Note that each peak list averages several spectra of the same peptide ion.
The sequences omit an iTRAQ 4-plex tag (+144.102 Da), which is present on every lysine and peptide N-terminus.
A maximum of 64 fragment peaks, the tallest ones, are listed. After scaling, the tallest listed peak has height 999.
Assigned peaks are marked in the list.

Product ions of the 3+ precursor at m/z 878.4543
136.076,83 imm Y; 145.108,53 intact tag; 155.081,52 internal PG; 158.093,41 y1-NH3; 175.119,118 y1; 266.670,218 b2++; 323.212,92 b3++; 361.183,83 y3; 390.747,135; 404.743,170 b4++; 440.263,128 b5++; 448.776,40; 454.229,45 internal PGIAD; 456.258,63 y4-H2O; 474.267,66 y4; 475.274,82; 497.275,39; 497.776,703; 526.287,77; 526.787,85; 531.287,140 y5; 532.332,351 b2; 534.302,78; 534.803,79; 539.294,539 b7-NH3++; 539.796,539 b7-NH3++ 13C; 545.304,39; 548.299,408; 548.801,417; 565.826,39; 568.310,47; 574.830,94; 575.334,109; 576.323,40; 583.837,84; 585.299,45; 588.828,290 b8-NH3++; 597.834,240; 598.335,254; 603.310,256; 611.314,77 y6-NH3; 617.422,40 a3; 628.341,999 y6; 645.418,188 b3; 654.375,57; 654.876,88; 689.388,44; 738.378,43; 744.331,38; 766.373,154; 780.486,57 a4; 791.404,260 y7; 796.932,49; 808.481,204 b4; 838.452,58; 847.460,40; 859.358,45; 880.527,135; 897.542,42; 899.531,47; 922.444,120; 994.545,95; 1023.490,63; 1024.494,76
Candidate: KDLYANTVLSGGSTM(ox)YPGIADR (0.99)
Share of listed intensity explained: 52% | Cleavages seen: 10 of 21 | Residues whose order the peaks leave open: K1-D2, N6-M15, A20-D21

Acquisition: The material is from Plasmodium falciparum. Ions fragmented via HCD.